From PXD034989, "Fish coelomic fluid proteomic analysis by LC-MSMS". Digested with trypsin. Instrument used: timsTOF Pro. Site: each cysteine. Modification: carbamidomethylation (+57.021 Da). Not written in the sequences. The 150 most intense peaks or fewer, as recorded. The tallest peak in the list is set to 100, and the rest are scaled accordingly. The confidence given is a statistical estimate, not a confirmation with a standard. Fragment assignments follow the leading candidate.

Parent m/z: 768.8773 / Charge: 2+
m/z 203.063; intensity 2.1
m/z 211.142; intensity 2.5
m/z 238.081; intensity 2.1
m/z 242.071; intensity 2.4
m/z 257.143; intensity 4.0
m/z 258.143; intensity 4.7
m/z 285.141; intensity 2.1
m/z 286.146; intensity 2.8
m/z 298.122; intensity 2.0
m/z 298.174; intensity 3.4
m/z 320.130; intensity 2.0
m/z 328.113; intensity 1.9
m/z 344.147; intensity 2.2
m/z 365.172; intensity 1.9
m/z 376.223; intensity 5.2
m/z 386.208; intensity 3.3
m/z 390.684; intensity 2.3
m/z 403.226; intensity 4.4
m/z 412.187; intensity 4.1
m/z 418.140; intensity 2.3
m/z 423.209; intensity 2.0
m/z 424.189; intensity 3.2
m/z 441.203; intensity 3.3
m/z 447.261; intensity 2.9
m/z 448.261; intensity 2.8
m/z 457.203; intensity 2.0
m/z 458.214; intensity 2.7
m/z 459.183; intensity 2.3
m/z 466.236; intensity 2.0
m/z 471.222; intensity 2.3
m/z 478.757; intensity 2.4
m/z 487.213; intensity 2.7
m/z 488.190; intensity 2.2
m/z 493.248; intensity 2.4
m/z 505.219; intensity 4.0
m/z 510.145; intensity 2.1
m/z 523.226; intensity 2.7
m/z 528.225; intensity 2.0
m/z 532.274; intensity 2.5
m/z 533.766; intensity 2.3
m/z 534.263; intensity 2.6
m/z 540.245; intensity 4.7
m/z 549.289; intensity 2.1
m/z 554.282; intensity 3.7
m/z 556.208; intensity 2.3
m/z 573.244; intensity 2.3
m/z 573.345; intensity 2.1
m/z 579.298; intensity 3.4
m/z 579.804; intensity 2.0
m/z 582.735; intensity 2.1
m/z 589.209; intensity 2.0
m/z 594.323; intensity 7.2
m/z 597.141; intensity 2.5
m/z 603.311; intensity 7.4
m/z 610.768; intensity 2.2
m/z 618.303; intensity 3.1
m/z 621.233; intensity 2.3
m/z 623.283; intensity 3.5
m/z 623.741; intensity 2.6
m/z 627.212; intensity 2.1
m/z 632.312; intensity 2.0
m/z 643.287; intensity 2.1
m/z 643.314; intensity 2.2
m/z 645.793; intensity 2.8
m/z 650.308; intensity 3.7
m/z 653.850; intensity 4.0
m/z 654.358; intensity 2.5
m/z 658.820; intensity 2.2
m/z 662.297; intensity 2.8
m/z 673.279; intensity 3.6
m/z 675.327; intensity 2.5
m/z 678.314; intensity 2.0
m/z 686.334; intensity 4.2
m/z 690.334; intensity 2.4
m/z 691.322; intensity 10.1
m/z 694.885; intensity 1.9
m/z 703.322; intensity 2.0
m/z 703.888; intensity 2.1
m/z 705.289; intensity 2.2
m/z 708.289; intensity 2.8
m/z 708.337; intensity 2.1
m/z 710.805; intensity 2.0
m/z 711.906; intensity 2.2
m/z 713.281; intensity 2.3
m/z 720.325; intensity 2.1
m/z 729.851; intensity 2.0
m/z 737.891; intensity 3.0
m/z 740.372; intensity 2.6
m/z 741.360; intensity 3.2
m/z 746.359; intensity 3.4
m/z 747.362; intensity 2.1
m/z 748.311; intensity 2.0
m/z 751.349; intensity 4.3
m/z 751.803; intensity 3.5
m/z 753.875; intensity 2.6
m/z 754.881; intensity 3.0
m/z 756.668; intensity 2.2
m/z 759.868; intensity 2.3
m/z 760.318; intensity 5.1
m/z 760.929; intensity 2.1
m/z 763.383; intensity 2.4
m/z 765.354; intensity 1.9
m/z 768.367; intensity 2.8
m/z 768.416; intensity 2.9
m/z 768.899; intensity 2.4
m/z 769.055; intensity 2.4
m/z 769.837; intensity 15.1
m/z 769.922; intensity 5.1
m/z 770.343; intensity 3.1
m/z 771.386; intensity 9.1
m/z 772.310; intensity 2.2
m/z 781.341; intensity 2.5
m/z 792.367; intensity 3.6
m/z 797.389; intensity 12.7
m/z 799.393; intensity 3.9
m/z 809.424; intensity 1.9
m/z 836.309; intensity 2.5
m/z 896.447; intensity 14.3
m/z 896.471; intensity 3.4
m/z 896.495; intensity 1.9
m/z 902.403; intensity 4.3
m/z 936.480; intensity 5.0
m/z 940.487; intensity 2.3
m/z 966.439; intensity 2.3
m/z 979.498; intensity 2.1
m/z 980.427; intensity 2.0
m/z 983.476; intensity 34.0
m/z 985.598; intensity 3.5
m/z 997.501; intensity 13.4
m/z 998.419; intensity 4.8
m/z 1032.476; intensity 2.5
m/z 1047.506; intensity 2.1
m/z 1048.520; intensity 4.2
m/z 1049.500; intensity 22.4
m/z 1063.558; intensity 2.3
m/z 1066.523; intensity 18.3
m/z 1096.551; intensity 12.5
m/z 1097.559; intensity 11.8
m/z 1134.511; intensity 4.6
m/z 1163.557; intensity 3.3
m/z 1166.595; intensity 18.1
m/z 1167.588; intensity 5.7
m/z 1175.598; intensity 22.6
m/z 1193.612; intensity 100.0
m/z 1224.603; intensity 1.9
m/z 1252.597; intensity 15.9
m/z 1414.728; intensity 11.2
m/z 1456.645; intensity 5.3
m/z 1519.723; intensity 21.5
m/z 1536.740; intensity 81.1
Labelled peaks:
y3 376.22
y4 447.26
y5 594.32
y7 809.42
y8 896.45
y9 983.48
y10 1096.55
y11 1193.61
y12++ 653.85
b3 344.15
b4 441.20
b5 554.28
y2-NH3 258.14
y9-NH3 966.44
y11-H2O 1175.60
a2 203.06
prec-H2O++ 759.87
int PLS 298.17
y10 13C 1097.56
Peptide matches: {"DDIPLSSTNFATQK": "very high, 99%"}
Modifications: none; Elemental formula: C66H105N17O25; Monoisotopic mass: 1535.7468 Da; Explained intensity: 29%; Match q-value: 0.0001; Source protein: Multiple inositol polyphosphate phosphatase 1-like (LOC113113675, A0A6P6QRU4); Residues: 74-87; Precursor neutral mass: 1535.740 Da; Order not shown by the fragments: T8-N9, T12-K14